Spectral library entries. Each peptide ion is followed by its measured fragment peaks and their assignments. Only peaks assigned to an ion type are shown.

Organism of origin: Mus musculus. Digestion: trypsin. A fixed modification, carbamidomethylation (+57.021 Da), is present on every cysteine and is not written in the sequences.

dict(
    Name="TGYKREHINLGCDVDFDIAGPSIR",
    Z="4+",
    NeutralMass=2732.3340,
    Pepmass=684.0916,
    mz=[110.071, 120.081, 136.076, 157.133, 175.119, 185.128, 201.123, 235.107, 236.647, 263.102, 378.128, 472.287, 512.284, 515.580, 529.309, 586.946, 600.346, 606.828, 635.339, 713.432, 715.353, 772.867, 822.399, 828.461, 871.401, 872.429, 879.914, 985.523, 1001.953, 1002.454, 1010.964, 1090.551],
    RelativeIntensity=[10, 65, 19, 7, 17, 6, 11, 13, 11, 14, 8, 28, 9, 9, 81, 5, 100, 8, 12, 19, 8, 56, 26, 15, 7, 5, 49, 8, 6, 12, 68, 6],
    ion=["imm(H)", "imm(F)", "imm(Y)", "internal IA-CO", "y1", "internal IA", "internal SI", "internal DF-CO", "y4++", "internal DF", "internal DFD", "y4", "y5-NH3", "b13+++", "y5", "b15+++", "y6", "b10++", "b11++", "y7", "b12++", "b13++", "b14++", "y8", "b15-NH3++", "b7", "b15++", "b8", "b17-H2O++", "b17-NH3++", "b17++", "y10"]
)
Probability: 99%

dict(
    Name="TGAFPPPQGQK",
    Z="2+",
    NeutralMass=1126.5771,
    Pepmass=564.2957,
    mz=[101.071, 120.081, 129.102, 130.086, 131.081, 147.113, 158.092, 159.076, 186.087, 195.112, 212.102, 217.135, 226.118, 230.113, 245.129, 327.681, 349.185, 376.208, 377.178, 420.227, 557.304, 605.299, 654.355, 751.408, 898.476],
    RelativeIntensity=[4, 37, 26, 7, 5, 11, 6, 43, 6, 4, 3, 5, 4, 67, 3, 8, 13, 31, 4, 3, 19, 3, 49, 100, 6],
    ion=["imm(Q)", "imm(F)", "y1-H2O", "y1-NH3", "a2", "y1", "internal QG-CO", "b2", "internal QG", "internal PP", "b3-H2O", "internal FP-CO", "internal PQ", "b3", "internal FP", "y6++", "a4", "y7++", "b4", "internal PPPQ", "y5", "internal PPPQGQ", "y6", "y7", "y8"]
)
Probability: 99%

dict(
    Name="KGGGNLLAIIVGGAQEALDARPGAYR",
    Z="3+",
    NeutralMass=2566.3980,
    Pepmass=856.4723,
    mz=[101.071, 136.075, 157.133, 175.119, 185.128, 186.123, 298.213, 395.719, 397.183, 414.208, 499.297, 510.269, 527.293, 545.293, 563.292, 612.383, 623.354, 640.378, 694.388, 711.413, 737.873, 766.383, 773.407, 790.431, 815.917, 824.495, 850.800, 872.459, 888.440, 929.001, 937.587, 964.521, 1001.516, 1003.067, 1021.061, 1036.647, 1072.556, 1077.603, 1134.631, 1163.146, 1191.653, 1220.165, 1777.985],
    RelativeIntensity=[4, 6, 4, 18, 4, 4, 5, 100, 13, 7, 10, 13, 23, 13, 18, 9, 7, 22, 6, 18, 8, 32, 5, 39, 39, 23, 29, 64, 5, 52, 11, 95, 5, 4, 55, 9, 6, 14, 7, 5, 13, 43, 12],
    ion=["imm(Q)", "imm(Y)", "internal LA-CO", "y1", "internal LA", "b2", "internal LLA", "y7++", "b5-NH3", "b5", "a6", "b6-NH3", "b6", "y10++", "y5", "a7", "b7-NH3", "b7", "b8-NH3", "b8", "y14++", "y15++", "y7-NH3", "y7", "y16++", "b9", "p-NH3+++", "y17++", "y8-NH3", "y18++", "b10", "y19++", "y9-NH3", "b21++", "y20++", "b11", "y10-NH3", "y21++", "y22++", "y23++", "y24++", "y25++", "b19"]
)
Probability: 99%

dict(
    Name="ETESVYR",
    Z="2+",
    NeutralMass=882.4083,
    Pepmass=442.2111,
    mz=[102.055, 112.087, 136.076, 158.093, 175.119, 189.086, 199.071, 203.102, 213.087, 217.082, 231.098, 262.645, 320.172, 321.155, 338.182, 342.127, 368.684, 420.227, 429.162, 437.250, 506.270, 507.260, 524.282, 635.314, 653.324, 736.358, 754.373],
    RelativeIntensity=[44, 2, 13, 3, 39, 2, 9, 19, 30, 4, 8, 2, 2, 17, 86, 5, 2, 2, 6, 29, 3, 2, 100, 31, 60, 2, 7],
    ion=["a1", "imm(R-NH3)", "imm(Y)", "y1-NH3", "y1", "internal ES-CO", "internal ES-H2O", "a2", "b2-H2O", "internal ES", "b2", "y4++", "y2-H2O", "y2-NH3", "y2", "b3-H2O", "y6-H2O++", "y3-NH3", "b4-H2O", "y3", "y4-H2O", "y4-NH3", "y4", "y5-H2O", "y5", "y6-H2O", "y6"]
)
Probability: 99%